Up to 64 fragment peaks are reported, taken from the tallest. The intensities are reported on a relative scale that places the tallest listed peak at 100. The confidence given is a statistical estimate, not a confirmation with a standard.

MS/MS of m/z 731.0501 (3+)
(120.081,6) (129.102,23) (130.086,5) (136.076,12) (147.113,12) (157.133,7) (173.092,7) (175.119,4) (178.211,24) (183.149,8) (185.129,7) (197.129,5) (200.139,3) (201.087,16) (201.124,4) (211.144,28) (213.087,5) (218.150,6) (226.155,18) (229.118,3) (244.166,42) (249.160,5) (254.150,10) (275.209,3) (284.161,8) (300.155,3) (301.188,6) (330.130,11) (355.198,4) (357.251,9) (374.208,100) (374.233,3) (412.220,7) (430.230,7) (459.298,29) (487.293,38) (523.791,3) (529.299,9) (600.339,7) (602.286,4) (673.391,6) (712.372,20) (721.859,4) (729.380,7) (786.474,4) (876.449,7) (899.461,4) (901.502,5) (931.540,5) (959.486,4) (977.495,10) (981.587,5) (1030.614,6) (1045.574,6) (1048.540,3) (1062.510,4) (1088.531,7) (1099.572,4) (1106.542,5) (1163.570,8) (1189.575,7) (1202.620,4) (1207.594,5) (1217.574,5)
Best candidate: no peptide assigned
Neutral mass: 2190.128 Da

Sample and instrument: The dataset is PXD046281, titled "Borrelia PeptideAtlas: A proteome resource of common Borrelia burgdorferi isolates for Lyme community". Derived from Borreliella burgdorferi. Sample details: run type: fraction series; strain: B31-5A4; extract: total proteome, high pH reversed-phase fractionation; fraction: fraction 3.